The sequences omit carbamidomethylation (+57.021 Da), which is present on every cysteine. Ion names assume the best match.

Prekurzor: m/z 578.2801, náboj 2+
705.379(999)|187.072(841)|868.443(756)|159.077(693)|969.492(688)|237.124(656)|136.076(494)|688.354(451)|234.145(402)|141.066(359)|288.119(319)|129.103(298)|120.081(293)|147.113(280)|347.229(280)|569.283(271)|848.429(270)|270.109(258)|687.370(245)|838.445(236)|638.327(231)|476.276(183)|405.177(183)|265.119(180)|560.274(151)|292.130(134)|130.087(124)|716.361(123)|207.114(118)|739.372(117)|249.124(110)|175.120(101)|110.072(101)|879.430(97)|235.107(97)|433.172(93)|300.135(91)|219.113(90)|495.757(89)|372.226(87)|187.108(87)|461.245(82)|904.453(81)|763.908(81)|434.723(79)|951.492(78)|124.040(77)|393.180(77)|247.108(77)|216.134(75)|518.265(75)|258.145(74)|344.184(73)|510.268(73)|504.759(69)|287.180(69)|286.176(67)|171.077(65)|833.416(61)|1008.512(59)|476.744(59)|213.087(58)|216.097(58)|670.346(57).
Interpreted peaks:
147.11	y1 +K
234.15	y2 +S
347.23	y3 +L
476.28	y4 +E
705.38	y6 +QT
868.44	y7 +Y
434.72	y7++
969.49	y8 +T
187.07	b2 +GE
288.12	b3 +T
129.10	y1-H2O
130.09	y1-NH3
216.13	y2-H2O
687.37	y6-H2O
688.35	y6-NH3
344.18	y6-H2O++
270.11	b3-H2O
433.17	b4-H2O
159.08	a2
237.12	internal TY-CO
247.11	internal TY-H2O
265.12	internal TY
292.13	internal YQ
393.18	internal TYQ
136.08	immonium Y
Top hit: GETYQTELSK
Confidence: confident, 99%
Share of listed intensity explained: 66%; Bonds covered: 7 of 9; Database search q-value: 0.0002; From protein: Beta-hexosaminidase (hexa, Q567F4); Residues: 399-408; Protein's organism: Danio rerio; Stretches of unproven order: G1-E2, Q5-T6

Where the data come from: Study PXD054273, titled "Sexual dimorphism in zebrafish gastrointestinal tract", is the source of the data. This one is from Danio rerio. GI tract homogenized in 1% SDS with sonication; proteins run ~2 cm into 12% SDS-PAGE, in-gel reduction, alkylation and trypsin digestion; peptides extracted with formic acid/acetonitrile; label-free LC-MS/MS on Q Exactive HF. Experimental condition: material: gastrointestinal tract. The digestion used trypsin. Fragmentation: HCD; instrument: Q Exactive HF.